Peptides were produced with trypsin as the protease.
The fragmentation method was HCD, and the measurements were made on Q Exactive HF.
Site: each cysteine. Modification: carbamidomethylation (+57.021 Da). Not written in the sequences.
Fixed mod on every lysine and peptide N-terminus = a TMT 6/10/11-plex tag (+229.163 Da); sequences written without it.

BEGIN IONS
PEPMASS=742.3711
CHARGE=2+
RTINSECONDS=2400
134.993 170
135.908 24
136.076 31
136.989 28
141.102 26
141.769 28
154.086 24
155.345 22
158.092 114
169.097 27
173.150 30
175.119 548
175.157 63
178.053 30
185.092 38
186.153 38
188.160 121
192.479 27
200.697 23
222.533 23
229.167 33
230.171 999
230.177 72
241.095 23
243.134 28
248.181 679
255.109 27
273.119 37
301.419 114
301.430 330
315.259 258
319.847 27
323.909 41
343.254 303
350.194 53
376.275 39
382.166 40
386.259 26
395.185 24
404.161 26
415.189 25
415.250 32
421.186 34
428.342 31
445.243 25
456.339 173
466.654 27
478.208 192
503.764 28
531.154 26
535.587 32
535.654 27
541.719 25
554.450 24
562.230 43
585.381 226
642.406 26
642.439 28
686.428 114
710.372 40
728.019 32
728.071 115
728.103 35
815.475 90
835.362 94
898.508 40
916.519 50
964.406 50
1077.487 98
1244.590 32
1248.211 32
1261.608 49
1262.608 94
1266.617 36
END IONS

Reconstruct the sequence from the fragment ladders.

Precursor at m/z 742.3711 and 2+, hence neutral mass 1482.728 Da.

With a proton (1.007) as the starting point, the b ladder from the N-terminus reads:
b1 343.254: +342.247 = L/I with the terminal +229.16
b2 456.339: +113.085 = L/I
b3 585.381: +129.042 = E
b4 686.428: +101.047 = T
b5 815.475: +129.047 = E
b6 916.519: +101.044 = T
From the final b ion to the whole peptide (MH+ minus water): 549.21 = residues not identified by this step

These steps get as far as LLETET[549.21], leaving the gaps open. I and L are not distinguished.

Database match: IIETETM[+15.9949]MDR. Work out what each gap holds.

Gap 549.21 -> M[+15.9949]MDR (549.204)
Its calculated mass is 1482.726 Da, and the precursor gives 1482.728.

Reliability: almost certain, 98%
Peak annotations: {"158.092": "y1-NH3", "175.119": "y1", "230.171": "intact tag", "273.119": "y2-NH3", "315.259": "a1", "343.254": "b1", "404.161": "y3-NH3", "421.186": "y3", "428.342": "a2", "456.339": "b2", "585.381": "b3", "686.428": "b4", "710.372": "precursor-CH4SO²⁺", "815.475": "b5", "835.362": "y7-CH4SO", "898.508": "b6-H2O", "916.519": "b6", "964.406": "y8-CH4SO", "1077.487": "y9-CH4SO"}